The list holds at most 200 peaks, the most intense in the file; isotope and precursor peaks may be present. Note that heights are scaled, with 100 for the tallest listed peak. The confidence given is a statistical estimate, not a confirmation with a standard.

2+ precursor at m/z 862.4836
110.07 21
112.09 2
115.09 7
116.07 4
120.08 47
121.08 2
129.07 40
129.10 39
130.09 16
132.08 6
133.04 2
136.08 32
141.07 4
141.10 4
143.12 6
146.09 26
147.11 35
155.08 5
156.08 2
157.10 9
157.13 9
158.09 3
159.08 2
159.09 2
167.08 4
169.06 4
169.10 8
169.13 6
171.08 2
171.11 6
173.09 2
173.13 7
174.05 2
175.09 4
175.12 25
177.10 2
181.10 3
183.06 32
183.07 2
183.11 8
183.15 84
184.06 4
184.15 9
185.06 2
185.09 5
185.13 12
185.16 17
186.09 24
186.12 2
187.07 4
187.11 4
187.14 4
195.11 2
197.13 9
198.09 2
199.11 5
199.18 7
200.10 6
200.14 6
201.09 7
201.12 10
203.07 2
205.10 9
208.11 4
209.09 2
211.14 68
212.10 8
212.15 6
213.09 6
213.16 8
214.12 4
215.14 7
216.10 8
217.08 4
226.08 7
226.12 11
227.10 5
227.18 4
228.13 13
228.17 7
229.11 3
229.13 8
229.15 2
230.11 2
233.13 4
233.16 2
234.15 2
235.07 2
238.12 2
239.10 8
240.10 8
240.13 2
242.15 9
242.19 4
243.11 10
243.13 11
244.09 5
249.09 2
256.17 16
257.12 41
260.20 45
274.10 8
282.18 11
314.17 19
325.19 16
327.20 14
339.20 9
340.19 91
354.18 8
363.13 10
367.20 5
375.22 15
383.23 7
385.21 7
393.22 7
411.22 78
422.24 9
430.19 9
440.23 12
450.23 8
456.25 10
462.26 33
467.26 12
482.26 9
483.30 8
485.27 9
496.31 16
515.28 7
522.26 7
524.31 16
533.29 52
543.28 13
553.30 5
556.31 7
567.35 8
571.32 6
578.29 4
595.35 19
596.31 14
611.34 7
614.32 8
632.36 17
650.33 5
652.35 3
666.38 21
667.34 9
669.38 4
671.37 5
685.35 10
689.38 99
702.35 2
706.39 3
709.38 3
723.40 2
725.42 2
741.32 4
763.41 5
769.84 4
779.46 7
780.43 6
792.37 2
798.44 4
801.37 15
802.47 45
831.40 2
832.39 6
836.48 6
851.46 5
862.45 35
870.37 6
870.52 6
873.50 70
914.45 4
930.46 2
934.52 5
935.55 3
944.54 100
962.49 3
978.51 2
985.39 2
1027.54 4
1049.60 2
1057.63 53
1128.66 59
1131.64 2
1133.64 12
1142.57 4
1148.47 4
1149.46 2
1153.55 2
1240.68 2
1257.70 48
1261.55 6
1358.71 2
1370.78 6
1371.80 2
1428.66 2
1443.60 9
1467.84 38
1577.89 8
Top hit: AGQPLEALAAIGVASDLK [0.99]
Formula: C76H130N20O25
Calculated monoisotopic mass: 1722.9516 Da
Share of listed intensity explained: 63%
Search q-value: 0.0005
Stretches of unproven order: A1-G2
Marked peaks: 944.54 is y10 | 689.38 is y7 | 340.19 is PLE internal | 183.15 is PL-CO internal | 411.22 is PLEA internal | 873.50 is y9 | 211.14 is PL internal | 1128.66 is y12 | 1057.63 is y11 | 533.29 is y5 | 1257.70 is y13 | 802.47 is y8 | 260.20 is y2 | 257.12 is b3 | 129.07 is b2 | 129.10 is y1-H2O | 1467.84 is y15 | 147.11 is y1 | 462.26 is y4 | 186.09 is GQ internal | 314.17 is LEA internal | 595.35 is PLEALA internal | 632.36 is y6 | 130.09 is y1-NH3 | 256.17 is ALA internal | 524.31 is PLEAL internal | 375.22 is y3 | 596.31 is b6 | 327.20 is ALAA internal | 228.13 is GVA internal | 467.26 is b5 | 185.13 is AL internal | 243.13 is LE internal | 226.12 is QP internal | 667.34 is b7 | 339.20 is QPL internal | 157.13 is AL-CO internal | 184.15 is PL-CO internal isotope | 157.10 is GV internal | 242.15 is AIG internal | 274.10 is ASD internal | 240.10 is b3-NH3 | 229.13 is a3 | 354.18 is b4 | 1577.89 is y16-H2O | 450.23 is b5-NH3 | 515.28 is y5-H2O | 385.21 is EALA internal | 201.09 is EA internal | 215.14 is LE-CO internal | 212.15 is PL internal isotope | 1370.78 is y14 | 143.12 is IG-CO internal | 780.43 is b8 | 171.11 is IG internal | 851.46 is b9 | 671.37 is y7-H2O | 578.29 is b6-H2O | 242.19 is y2-H2O | 141.07 is AS-H2O internal | 158.09 is GQ-CO internal | 725.42 is y15-H2O^2+ | 173.09 is EA-CO internal | 1240.68 is y13-NH3 | 203.07 is SD internal | 185.06 is SD-H2O internal | 159.08 is AS internal

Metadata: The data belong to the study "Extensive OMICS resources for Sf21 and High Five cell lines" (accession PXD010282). Species listed for the study: Spodoptera frugiperda and Trichoplusia ni. Recorded for this sample: strain: Sf21; material: cells; extract: tryptic peptides, high pH reversed-phase prefractionated; method: MaxQuant Andromeda peak list, HCD FTMS. The digesting enzyme was trypsin. Where isotope peaks gave a fragment's charge, it was converted to its singly charged m/z.